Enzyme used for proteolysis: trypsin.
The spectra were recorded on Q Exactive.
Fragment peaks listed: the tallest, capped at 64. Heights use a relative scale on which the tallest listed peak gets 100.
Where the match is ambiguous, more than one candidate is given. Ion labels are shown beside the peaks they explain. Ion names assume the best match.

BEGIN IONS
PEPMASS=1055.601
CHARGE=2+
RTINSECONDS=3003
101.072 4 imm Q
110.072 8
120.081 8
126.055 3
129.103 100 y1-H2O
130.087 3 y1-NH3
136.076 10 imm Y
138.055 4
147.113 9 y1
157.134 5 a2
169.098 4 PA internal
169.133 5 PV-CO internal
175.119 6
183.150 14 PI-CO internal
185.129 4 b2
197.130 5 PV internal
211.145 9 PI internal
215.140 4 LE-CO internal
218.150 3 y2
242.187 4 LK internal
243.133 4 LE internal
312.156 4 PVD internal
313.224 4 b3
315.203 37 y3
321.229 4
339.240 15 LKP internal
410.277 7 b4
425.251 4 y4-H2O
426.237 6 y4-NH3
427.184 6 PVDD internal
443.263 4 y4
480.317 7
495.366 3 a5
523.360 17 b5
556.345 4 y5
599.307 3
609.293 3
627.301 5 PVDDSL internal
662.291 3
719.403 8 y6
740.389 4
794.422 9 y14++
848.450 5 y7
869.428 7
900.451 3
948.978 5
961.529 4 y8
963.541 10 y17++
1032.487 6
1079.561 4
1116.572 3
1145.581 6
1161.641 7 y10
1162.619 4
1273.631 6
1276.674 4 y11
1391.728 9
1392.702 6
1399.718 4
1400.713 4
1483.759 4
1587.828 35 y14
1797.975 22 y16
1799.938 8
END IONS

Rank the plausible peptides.
- ALKPIPVDDSLLEYLQPAK, probability 99%

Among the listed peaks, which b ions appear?
b2, b3, b4 and b5.

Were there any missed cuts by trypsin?
It has none.

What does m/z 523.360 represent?
The ion observed at m/z 523.360 is b5. It represents the first 5 residues (ALKPI), charge 1+.

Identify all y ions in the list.
y1, y2, y3, y4, y5, y6, y7, y8, y10, y11, y14, y16 and y17.